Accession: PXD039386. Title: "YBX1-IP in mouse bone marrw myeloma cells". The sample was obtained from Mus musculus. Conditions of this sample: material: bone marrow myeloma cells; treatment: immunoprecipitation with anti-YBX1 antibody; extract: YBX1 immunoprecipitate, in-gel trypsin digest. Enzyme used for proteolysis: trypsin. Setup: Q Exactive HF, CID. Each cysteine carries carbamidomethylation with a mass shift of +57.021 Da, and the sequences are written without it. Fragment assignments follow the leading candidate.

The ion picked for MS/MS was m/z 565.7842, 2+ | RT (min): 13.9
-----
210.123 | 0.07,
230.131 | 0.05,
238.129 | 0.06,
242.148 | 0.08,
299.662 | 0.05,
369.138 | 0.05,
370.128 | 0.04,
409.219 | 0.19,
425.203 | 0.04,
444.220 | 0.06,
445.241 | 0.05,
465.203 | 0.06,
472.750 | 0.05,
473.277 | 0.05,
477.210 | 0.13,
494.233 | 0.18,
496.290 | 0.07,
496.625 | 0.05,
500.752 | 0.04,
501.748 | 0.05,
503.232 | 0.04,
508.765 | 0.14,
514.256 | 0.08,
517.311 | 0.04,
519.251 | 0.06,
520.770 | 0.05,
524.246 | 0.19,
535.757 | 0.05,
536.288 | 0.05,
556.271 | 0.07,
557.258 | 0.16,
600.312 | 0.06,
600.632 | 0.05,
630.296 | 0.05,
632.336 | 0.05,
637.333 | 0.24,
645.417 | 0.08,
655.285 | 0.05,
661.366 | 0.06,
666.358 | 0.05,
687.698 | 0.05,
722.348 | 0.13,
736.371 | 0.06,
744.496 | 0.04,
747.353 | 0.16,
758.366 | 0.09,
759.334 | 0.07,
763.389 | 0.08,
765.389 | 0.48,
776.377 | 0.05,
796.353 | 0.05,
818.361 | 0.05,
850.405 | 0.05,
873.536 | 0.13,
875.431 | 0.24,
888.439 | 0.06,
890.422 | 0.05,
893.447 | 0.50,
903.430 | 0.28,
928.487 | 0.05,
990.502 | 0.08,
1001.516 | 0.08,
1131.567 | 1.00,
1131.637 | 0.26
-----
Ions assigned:
409.219,y3
524.246,y4
637.333,y5
765.389,y6
893.447,y7
990.502,y8
494.233,b5
722.348,b7
875.431,y7-H2O
477.210,b5-NH3
210.123,a3
Likeliest peptide: GT[Dehydrated]PQQIDYAR (confidence 90%)
Modifications: dehydration on T2; Formula: C49H75N15O16; Share of listed intensity explained: 34%; Bond coverage: 6 of 9; Species: Mus musculus; Order not shown by the fragments: G1-T2, Y8-R10